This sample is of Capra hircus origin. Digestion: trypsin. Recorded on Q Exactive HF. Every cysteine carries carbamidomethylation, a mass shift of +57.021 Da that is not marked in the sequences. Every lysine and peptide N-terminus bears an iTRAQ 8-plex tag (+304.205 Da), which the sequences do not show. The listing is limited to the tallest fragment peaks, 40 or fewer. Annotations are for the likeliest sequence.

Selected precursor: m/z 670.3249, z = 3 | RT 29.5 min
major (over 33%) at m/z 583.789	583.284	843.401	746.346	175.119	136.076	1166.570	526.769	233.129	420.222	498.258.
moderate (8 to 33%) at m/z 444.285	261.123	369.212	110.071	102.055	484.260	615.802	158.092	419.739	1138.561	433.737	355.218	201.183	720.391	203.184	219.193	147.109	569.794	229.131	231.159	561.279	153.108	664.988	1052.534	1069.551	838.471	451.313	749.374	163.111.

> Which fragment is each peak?
175.12,y1 +R
420.22,y4 +SSA
583.28,y5 +Y
746.35,y6 +Y
843.40,y7 +P
231.16,b1^2 +R
369.21,b3^2 +FE
433.74,b4^2 +E
498.26,b5^2 +E
1052.53,b6 +G
526.77,b6^2
1166.57,b7 +N
583.79,b7^2
158.09,y1-NH3
229.13,y2-NH3
720.39,b3-NH3
233.13,internal PY-CO
261.12,internal PY
102.06,imm E
136.08,imm Y

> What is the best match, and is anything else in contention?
{"RFEEEGNPYYSSAR": 0.99}